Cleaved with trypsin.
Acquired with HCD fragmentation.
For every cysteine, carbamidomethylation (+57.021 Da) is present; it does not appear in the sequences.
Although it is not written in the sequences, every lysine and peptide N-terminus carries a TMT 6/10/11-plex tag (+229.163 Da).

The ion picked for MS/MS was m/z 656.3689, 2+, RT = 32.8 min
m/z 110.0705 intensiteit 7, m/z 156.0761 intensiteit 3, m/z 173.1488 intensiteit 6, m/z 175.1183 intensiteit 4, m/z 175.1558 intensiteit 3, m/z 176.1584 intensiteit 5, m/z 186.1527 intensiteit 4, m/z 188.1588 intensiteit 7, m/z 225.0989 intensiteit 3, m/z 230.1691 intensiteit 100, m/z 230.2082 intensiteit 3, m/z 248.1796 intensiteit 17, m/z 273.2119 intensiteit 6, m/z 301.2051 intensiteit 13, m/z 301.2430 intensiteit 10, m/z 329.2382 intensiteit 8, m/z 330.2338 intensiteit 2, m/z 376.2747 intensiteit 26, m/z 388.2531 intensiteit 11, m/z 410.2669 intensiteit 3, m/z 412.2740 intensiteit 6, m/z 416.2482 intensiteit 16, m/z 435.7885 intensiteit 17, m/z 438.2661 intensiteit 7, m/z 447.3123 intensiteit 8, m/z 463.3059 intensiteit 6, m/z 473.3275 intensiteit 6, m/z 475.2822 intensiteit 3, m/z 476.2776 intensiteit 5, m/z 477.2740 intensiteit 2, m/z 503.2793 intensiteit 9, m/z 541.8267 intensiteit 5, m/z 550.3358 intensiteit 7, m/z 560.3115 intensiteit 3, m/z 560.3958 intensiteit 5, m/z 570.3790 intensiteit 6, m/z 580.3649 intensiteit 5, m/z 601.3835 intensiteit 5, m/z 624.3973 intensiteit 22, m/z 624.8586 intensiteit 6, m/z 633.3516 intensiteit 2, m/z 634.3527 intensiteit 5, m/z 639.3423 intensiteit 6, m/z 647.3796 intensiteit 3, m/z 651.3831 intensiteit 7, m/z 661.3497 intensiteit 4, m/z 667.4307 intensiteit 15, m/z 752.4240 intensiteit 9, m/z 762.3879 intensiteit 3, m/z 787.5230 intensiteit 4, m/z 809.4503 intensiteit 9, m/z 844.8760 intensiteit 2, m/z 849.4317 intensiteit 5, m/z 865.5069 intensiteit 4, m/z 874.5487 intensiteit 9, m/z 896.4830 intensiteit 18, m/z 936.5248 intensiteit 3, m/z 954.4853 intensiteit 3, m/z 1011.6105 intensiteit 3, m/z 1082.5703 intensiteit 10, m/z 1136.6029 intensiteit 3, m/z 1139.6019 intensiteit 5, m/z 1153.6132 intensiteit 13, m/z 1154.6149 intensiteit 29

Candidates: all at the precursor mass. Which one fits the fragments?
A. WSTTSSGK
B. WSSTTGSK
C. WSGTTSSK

C = WSGTTSSK. A count of matched b and y ions gives 5 for A, 7 for B and 13 for C.

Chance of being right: 0.99
Assigned peaks: 376.27 y1+, 463.31 y2+, 550.34 y3+, 651.38 y4+, 752.42 y5+, 809.45 y6+, 896.48 y7+, 416.25 b1+, 503.28 b2+, 560.31 b3+, 661.35 b4+, 762.39 b5+, 849.43 b6+, 634.35 y4-NH3+, 388.25 a1+, 475.28 a2+, 633.35 a4+, 230.17 intact tag